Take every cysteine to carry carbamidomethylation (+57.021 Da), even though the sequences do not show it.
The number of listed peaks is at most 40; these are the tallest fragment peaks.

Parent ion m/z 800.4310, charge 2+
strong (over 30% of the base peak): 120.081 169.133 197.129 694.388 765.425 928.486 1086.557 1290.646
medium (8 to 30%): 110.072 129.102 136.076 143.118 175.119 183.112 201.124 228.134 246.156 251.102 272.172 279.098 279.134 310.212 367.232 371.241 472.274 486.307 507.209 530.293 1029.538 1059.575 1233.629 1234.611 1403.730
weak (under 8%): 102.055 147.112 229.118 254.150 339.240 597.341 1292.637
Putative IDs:
1. PVLGFGTYAPPEVPR, 99%
Chemical formula: C76H114N18O20
Theoretical neutral mass: 1598.8457 Da
Share of listed intensity explained: 77%
Matched peaks: imm(E) at 102.06, imm(F) at 120.08, imm(Y) at 136.08, a_2 at 169.13, y_1 at 175.12, b_2 at 197.13, internal EV-CO at 201.12, internal EV at 229.12, y_2 at 272.17, b_3 at 310.21, a_4 at 339.24, b_4 at 367.23, y_3 at 371.24, y_5 at 597.34, y_6 at 694.39, y_7 at 765.43, y_8 at 928.49, y_9 at 1029.54, y_10 at 1086.56, y_11 at 1233.63, y_12 at 1290.65, y_13 at 1403.73

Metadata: Organism of origin: Homo sapiens. Sample conditions: run type: fraction series; strain: MHCC97H; material: cells; health: hepatocellular carcinoma; method: Q Exactive, data-dependent LC-MS/MS. Fragmentation mode: HCD.